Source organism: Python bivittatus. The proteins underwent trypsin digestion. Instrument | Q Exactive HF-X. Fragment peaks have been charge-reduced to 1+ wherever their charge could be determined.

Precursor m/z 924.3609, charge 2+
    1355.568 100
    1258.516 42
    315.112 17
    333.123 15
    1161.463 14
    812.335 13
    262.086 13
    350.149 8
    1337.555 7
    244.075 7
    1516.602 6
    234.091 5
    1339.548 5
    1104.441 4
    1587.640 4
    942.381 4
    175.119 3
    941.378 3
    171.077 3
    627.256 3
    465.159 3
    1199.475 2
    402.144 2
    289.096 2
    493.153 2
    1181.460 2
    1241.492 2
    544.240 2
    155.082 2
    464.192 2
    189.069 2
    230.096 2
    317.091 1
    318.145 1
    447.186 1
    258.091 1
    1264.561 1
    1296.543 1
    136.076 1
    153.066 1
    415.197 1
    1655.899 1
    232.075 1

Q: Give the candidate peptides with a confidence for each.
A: C[Carbamidomethyl]TAC[Carbamidomethyl]PPGYEGQYC[Carbamidomethyl]ER
Probability correct: 99%

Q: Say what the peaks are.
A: imm(Y) at 136.076, PG internal at 155.082, y1 at 175.119, C[Carbamidomethyl]P-CO internal at 230.096, AC[Carbamidomethyl] internal at 232.075, a2 at 234.091, b2-H2O at 244.075, C[Carbamidomethyl]P internal at 258.091, b2 at 262.086, b3-H2O at 315.112, PGY internal at 318.145, b3 at 333.123, PPGY internal at 415.197, PGYE internal at 447.186, y3 at 464.192, a4 at 465.159, b4 at 493.153, PPGYE internal at 544.240, y4 at 627.256, y6 at 812.335, y7 at 941.378, y7 M+1 at 942.381, y8 at 1104.441, y9 at 1161.463, y10-NH3 at 1241.492, y10 at 1258.516, y11-H2O at 1337.555, y11 at 1355.568

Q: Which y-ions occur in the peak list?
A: y1, y3, y4, y6, y7, y8, y9, y10 and y11.